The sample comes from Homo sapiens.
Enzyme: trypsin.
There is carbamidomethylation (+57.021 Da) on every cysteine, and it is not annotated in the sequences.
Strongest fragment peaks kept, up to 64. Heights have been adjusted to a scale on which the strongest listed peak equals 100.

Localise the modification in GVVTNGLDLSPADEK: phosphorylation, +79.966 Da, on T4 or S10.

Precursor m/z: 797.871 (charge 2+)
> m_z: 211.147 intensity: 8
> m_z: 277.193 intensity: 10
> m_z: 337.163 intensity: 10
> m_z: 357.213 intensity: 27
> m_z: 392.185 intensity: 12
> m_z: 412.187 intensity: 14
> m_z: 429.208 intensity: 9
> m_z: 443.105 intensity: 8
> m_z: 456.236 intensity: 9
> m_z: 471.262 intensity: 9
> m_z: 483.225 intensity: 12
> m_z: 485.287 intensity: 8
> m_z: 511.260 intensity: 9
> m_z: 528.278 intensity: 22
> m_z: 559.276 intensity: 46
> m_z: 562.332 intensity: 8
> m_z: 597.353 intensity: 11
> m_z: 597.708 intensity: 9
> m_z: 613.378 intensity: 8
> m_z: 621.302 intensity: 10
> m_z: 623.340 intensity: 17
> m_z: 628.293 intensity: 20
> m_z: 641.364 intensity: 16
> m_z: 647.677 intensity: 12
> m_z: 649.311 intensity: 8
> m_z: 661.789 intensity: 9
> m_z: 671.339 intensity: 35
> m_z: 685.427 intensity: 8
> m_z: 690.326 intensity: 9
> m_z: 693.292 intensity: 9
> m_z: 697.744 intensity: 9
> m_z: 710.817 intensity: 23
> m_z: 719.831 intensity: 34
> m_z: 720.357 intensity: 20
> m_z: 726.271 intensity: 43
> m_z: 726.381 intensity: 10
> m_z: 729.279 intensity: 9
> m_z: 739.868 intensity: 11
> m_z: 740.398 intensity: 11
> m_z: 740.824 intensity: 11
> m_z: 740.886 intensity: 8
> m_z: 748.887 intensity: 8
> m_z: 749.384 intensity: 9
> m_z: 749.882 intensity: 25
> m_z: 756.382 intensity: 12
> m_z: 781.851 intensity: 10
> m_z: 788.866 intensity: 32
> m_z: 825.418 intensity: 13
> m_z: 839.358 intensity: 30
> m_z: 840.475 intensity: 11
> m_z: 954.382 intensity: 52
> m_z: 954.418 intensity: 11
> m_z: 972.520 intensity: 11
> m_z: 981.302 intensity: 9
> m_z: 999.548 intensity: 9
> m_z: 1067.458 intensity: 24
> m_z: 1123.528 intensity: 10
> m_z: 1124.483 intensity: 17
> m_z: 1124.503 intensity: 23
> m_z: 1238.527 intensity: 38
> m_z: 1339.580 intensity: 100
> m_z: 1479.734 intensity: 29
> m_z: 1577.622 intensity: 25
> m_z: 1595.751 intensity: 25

The modification is placed on S10, which gives GVVTNGLDLS(ph)PADEK. The ions y(6) at 726.271, y(8) at 954.382 and y(11) at 1238.527 fit S10 and not T4.

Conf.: 99%
Peak annotations:
  357.213 b(4)
  471.262 b(5)
  511.260 b(6)-NH3
  528.278 b(6)
  559.276 y(5)
  621.302 y(12)-H3PO4 2+
  623.340 b(7)-H2O
  628.293 y(6)-H3PO4
  641.364 b(7)
  661.789 y(12)-NH3 2+
  710.817 y(13)-H2O 2+
  719.831 y(13) 2+
  726.271 y(6)
  748.887 precursor-H3PO4 2+
  749.384 precursor-H3PO4 2+ isotope
  756.382 b(8)
  788.866 precursor-H2O 2+
  839.358 y(7)
  954.382 y(8)
  1067.458 y(9)
  1124.483 y(10)
  1238.527 y(11)
  1339.580 y(12)